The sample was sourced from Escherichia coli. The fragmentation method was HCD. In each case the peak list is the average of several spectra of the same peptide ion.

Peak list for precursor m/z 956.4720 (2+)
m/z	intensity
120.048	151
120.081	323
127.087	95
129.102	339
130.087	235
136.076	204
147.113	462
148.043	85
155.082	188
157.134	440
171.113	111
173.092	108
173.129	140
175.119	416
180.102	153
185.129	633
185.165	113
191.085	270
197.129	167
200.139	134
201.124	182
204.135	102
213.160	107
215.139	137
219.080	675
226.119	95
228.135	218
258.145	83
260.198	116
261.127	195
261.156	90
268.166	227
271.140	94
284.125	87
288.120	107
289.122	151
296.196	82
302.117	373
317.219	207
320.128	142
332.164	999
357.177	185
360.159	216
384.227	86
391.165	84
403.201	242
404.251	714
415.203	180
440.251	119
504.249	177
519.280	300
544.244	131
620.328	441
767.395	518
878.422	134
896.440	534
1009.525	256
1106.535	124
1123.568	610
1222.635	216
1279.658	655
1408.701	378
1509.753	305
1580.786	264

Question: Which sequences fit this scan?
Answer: ALM[+15.9949]ATEGVNIEFTDSGIK, probability 99%

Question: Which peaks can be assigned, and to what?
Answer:
- imm F, 120.081
- y1-H2O, 129.102
- y1-NH3, 130.087
- y1, 147.113
- internal-AT-H2O, 155.082
- a2, 157.134
- internal-GI, 171.113
- internal-AT, 173.092
- b2, 185.129
- internal-M[+15.9949]A-CO, 191.085
- internal-NI-CO, 200.139
- internal-M[+15.9949]A, 219.080
- internal-NI, 228.135
- internal-SGI, 258.145
- y2, 260.198
- internal-LM[+15.9949], 261.127
- b3-CH4SO, 268.166
- internal-GVN, 271.140
- internal-TEG, 288.120
- internal-M[+15.9949]AT-H2O, 302.117
- y3, 317.219
- internal-M[+15.9949]AT, 320.128
- b3, 332.164
- internal-NIE, 357.177
- internal-GVNI, 384.227
- b4, 403.201
- y4, 404.251
- b5-CH4SO, 440.251
- b5, 504.249
- y5, 519.280
- y6, 620.328
- y7, 767.395
- y8-H2O, 878.422
- y8, 896.440
- y9, 1009.525
- y10-NH3, 1106.535
- y10, 1123.568
- y11, 1222.635
- y12, 1279.658
- y13, 1408.701
- y14, 1509.753
- y15, 1580.786

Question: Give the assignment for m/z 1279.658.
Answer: The ion y12 gives the peak at m/z 1279.658; it corresponds to the last 12 residues (GVNIEFTDSGIK), charge 1+.